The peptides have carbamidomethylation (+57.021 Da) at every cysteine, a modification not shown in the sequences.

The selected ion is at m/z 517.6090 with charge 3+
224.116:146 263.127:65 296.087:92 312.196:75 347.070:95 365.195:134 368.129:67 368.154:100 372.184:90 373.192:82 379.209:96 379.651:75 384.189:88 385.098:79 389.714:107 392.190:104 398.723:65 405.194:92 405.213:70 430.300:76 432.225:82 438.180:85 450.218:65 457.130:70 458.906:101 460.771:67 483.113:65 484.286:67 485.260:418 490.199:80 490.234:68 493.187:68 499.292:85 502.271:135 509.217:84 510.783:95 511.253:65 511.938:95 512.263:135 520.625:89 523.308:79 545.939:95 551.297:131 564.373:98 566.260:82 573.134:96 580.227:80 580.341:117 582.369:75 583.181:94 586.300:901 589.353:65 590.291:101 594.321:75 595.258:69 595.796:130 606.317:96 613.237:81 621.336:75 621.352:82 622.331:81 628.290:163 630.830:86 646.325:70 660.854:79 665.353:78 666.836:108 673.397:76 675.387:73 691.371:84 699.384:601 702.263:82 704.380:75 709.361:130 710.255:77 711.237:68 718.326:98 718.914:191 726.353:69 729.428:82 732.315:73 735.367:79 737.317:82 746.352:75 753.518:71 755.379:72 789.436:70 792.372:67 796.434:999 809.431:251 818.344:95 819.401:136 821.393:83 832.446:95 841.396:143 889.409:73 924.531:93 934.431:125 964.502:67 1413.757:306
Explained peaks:
y4	586.300
y5	699.384
y6	796.434
y6^2	398.723
y7	924.531
y11	1413.757
b3	365.195
b4	512.263
b6	755.379
y6-H2O^2	389.714
b10-H2O^2	606.317
a2	224.116
parent-NH3^3	511.938
internal NIFD	490.234
Leading candidate: HNIFDKPLTYFR
Confidence: very high
PTMs: none
Matched intensity: 32%
Cleavages seen: 7 of 11
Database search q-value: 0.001
Measured neutral mass: 1549.805 Da
Order not fixed by the main ion series: N2-I3, T9-R12

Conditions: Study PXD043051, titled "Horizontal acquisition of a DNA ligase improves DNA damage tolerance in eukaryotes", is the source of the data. The sample derives from Adineta vaga. Experimental condition: material: whole animal soluble protein extract. Proteins were digested with trypsin. Spectrometer: timsTOF Pro.